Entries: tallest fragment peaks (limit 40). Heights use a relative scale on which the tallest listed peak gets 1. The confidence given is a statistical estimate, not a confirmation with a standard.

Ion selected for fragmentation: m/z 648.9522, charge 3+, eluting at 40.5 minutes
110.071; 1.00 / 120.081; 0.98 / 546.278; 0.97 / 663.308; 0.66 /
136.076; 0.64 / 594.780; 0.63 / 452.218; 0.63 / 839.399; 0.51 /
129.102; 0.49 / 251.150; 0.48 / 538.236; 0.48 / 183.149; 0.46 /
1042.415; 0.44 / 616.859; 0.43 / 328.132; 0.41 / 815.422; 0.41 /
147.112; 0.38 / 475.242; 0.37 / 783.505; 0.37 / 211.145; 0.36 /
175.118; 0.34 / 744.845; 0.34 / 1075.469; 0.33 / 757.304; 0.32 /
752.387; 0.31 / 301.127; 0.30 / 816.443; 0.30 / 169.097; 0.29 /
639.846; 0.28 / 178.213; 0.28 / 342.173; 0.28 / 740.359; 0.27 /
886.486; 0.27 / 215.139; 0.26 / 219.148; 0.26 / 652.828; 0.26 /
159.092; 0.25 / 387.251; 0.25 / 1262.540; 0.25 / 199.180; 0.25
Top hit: C[Pyro-carbamidomethyl]LAEYHLGDYGHAWNR - 70%
Fragment ions: Imm-H at 110.071, y(4) at 546.278, y(11) 2+ at 663.308, Imm-Y at 136.076, y(10) 2+ at 594.780, y(7) 2+ at 452.218, internal HL at 251.150, y(9) 2+ at 538.236, b(9) at 1042.415, b(3) at 328.132, y(3) at 475.242, y(1) at 175.118, y(12) 2+ at 744.845, y(9) at 1075.469, b(6) at 757.304, internal YH at 301.127, y(5) 2+ at 342.173, y(6) at 740.359, Imm-W at 159.092

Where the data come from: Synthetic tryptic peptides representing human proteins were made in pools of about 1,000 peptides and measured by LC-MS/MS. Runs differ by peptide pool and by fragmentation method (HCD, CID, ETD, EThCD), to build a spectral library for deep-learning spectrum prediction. Conditions of this sample: run type: standard; material: synthetic tryptic peptide pool. Spectra from Orbitrap Fusion ETD, fragmentation method HCD. The sample consists of synthetic peptides.